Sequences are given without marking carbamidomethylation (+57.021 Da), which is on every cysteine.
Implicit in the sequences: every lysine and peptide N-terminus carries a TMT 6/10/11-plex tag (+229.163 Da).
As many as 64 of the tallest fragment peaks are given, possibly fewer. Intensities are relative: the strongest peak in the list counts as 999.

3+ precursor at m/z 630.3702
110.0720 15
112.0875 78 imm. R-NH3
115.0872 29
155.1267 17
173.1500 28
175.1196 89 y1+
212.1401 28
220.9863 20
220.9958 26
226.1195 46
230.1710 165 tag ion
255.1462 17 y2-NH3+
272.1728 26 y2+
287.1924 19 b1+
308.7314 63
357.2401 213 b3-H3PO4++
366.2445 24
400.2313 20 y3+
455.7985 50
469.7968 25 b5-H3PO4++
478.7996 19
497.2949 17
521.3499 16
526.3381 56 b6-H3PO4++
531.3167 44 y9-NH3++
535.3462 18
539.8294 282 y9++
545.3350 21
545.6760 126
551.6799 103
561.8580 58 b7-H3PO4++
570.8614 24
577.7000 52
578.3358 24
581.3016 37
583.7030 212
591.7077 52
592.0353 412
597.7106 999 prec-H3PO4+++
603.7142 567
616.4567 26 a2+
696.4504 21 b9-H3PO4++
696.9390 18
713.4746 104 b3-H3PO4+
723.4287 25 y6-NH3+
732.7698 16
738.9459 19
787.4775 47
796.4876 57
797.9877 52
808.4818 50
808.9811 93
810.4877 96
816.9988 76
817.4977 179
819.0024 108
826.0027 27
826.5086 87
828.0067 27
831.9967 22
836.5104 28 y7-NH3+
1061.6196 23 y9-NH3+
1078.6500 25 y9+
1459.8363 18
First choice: GKS[+79.9663]PQLALRQPR
Certainty: secure
Elemental formula: C74[13C]8H144N23[15N]2O23P | Precursor mass error: +3.9 ppm | Matched intensity: 44% | Bond coverage: 5 of 11 | Protein: UBX domain-containing protein 6 (Ubxn6, Q99PL6) | Protein's organism: Mus musculus

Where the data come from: The sample was obtained from Mus musculus. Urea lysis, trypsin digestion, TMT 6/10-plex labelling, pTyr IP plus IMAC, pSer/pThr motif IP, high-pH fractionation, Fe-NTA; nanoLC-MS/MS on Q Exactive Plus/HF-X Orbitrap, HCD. Cleaved with trypsin. Ion dissociation was performed by HCD.